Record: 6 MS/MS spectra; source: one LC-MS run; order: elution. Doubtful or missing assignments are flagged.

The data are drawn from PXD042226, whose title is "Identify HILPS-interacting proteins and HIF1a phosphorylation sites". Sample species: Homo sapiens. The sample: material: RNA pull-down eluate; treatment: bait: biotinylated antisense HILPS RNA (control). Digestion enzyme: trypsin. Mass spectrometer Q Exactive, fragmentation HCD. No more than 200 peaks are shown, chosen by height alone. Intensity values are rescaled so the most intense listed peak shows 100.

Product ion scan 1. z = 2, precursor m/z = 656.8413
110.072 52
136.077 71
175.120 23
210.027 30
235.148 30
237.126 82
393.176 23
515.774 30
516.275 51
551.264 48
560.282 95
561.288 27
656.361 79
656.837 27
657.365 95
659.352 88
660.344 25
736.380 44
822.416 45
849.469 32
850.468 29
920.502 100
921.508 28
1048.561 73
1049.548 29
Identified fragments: 175.12 (y1 +R), 551.26 (y4 +DFN), 736.38 (y5 +K[Carbamidomethyl]), 849.47 (y6 +I), 920.50 (y7 +A), 1048.56 (y8 +Q), 393.18 (b3 +TYQ), 515.77 (y8-H2O(2+)), 516.28 (y8-NH3(2+)), 237.13 (a2), 656.84 (precursor(2+)), 136.08 (imm(Y)), 850.47 (y6 13C), 921.51 (y7 13C)
Best hit: TYQAIK[Carbamidomethyl]DFNR (favoured, 70%)

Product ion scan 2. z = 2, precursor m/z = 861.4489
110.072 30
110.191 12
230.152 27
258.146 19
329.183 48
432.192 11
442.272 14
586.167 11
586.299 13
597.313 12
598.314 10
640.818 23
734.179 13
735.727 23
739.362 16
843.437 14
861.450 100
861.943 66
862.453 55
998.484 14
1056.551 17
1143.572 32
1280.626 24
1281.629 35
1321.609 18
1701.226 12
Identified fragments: 1056.55 (y10), 1143.57 (y11 +S), 1280.63 (y12 +H), 640.82 (y12(2+)), 258.15 (b2 +[Carbamidomethyl]-TV), 329.18 (b3 +A), 442.27 (b4 +I), 230.15 (a2), 861.45 (precursor(2+)), 110.07 (imm(H)), 1281.63 (y12 13C)
Best hit: [Carbamidomethyl]-TVAIHSDVDASSVHVK (outside chance, 35%)

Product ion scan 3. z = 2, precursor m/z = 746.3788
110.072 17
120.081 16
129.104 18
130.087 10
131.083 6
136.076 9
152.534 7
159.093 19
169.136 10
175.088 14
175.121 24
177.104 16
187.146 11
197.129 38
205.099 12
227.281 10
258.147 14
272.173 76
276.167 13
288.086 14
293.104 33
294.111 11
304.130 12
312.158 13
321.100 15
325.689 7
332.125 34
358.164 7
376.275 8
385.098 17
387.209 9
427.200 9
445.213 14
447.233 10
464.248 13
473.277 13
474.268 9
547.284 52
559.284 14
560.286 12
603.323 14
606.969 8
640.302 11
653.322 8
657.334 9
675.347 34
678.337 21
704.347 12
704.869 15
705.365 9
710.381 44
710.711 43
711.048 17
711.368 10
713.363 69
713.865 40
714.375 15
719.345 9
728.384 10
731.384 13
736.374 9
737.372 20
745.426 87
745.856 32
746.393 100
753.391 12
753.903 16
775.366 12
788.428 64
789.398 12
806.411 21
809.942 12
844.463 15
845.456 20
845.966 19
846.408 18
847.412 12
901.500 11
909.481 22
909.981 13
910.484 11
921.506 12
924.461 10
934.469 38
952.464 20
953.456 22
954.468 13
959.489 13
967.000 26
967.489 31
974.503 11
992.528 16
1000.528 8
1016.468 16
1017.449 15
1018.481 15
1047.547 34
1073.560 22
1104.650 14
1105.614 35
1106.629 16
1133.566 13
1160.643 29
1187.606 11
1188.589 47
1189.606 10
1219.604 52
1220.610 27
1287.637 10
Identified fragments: 175.12 (y1 +R), 276.17 (y2 +T), 547.28 (y5 +PSS), 675.35 (y6 +Q), 788.43 (y7 +I), 901.50 (y8 +I), 1073.56 (y9 +D[Carbamidomethyl]), 1188.59 (y10 +D), 1287.64 (y11 +V), 205.10 (b2 +GF), 657.33 (y6-H2O), 177.10 (a2), 737.37 (precursor-H2O(2+)), 120.08 (imm(F))
Best hit: GFVDD[Carbamidomethyl]IIQPSSTR (favoured, 70%)

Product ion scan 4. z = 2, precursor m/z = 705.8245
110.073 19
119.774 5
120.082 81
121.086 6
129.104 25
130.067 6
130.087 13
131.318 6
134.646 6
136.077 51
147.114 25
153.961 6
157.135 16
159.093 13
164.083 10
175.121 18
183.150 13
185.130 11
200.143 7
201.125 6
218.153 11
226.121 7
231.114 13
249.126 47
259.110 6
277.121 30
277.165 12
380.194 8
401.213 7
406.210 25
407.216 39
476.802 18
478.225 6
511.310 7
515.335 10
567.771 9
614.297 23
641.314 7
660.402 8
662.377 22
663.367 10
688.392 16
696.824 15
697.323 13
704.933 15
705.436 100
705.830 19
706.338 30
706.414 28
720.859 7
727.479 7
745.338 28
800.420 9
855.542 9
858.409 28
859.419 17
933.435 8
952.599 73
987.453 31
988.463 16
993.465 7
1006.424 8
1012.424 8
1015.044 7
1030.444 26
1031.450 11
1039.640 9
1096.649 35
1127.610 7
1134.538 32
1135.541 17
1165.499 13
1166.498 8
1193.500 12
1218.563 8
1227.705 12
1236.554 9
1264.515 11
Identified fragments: none
Best hit: unidentified

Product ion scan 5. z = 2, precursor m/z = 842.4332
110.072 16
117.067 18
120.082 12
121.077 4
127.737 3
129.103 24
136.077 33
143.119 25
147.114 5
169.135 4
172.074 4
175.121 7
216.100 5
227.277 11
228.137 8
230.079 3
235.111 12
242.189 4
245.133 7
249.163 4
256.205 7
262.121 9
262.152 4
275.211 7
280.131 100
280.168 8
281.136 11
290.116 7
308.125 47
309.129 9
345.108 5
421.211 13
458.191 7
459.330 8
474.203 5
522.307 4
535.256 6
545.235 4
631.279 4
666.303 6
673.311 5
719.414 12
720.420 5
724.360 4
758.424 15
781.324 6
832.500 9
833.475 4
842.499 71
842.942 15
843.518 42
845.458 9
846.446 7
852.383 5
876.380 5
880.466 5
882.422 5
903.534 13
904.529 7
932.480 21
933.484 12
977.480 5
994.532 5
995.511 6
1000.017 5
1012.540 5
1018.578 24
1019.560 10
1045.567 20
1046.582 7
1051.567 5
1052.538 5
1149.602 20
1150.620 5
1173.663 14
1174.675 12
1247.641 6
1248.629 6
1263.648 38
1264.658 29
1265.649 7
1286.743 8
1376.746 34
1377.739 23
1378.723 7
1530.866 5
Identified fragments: 147.11 (y1 +K), 275.21 (y2 +K), 459.33 (y4 +AI), 719.41 (y6 +ME), 832.50 (y7 +I), 903.53 (y8 +A), 1018.58 (y9 +D), 1149.60 (y10 +M), 1263.65 (y11 +N), 1376.75 (y12 +L), 308.13 (b2 +[Carbamidomethyl]-SY), 421.21 (b3 +L), 535.26 (b4 +N), 666.30 (b5 +M), 781.32 (b6 +D), 129.10 (y1-H2O), 290.12 (b2-H2O), 117.07 (a1), 280.13 (a2), 228.14 (int. LN), 242.19 (int. IK), 245.13 (int. IM), 474.20 (int. LNMD), 136.08 (imm(Y)), 281.14 (a2 13C), 309.13 (b2 13C), 720.42 (y6 13C), 1264.66 (y11 13C), 1377.74 (y12 13C)
Best hit: [Carbamidomethyl]-SYLNMDAIMEAIKK (favoured, 70%)

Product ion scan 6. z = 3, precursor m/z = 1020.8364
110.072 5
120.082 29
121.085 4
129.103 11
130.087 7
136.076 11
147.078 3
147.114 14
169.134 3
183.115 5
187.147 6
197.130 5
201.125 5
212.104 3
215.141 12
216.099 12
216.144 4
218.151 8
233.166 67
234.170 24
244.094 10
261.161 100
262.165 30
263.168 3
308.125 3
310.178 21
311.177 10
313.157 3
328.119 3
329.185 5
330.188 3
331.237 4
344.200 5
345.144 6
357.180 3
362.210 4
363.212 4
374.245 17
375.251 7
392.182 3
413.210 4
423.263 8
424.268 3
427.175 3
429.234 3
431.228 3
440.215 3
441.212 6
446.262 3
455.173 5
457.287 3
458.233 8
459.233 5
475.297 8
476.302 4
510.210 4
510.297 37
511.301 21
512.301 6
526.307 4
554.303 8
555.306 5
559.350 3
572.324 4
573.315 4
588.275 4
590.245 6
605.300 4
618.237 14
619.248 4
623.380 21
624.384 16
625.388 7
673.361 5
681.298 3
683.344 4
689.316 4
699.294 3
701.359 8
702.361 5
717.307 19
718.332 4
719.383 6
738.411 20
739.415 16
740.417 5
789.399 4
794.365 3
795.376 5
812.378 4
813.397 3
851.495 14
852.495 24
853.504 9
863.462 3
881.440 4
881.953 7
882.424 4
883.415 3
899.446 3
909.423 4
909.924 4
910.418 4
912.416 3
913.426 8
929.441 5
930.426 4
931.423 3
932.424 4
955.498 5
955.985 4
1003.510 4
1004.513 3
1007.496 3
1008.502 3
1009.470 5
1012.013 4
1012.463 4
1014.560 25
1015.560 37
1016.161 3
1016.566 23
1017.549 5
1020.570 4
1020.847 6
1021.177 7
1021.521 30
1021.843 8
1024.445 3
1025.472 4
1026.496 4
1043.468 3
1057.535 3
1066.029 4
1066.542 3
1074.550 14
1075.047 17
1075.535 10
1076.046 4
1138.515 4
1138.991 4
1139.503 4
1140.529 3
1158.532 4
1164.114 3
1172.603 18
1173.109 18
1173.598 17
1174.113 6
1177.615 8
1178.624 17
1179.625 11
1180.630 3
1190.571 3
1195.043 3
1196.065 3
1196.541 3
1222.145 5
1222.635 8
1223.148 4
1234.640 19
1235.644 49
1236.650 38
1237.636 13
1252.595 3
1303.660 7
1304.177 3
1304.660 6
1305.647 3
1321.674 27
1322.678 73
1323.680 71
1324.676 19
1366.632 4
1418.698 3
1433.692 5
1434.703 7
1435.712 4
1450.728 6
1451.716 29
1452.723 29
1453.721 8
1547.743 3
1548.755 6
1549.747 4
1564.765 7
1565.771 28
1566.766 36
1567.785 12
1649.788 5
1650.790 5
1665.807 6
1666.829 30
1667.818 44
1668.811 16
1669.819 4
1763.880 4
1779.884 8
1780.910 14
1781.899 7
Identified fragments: 147.11 (y1 +K), 218.15 (y2 +A), 331.24 (y3 +I), 446.26 (y4 +D), 559.35 (y5 +L), 1074.55 (y20(2+)), 1172.60 (y22(2+) +PV), 1222.15 (y23(2+) +V), 1303.66 (y24(2+) +Y), 455.17 (b4), 618.24 (b5 +Y), 717.31 (b6 +V), 913.43 (b8 +PV), 1138.52 (b21(2+)), 1195.04 (b22(2+) +L), 129.10 (y1-H2O), 130.09 (y1-NH3), 201.13 (y2-NH3), 429.23 (y4-NH3), 1066.03 (y20-NH3(2+)), 699.29 (b6-H2O), 427.18 (a4), 590.25 (a5), 689.32 (a6), 110.07 (imm(H)), 136.08 (imm(Y)), 1075.05 (y20(2+) 13C), 1173.11 (y22(2+) 13C)
Best hit: MADHYVPVPGGPNNNNYANVELILDIAK and a sodium ion in place of a proton (+21.982 Da), position not fixed by the fragments (uncertain, 40%)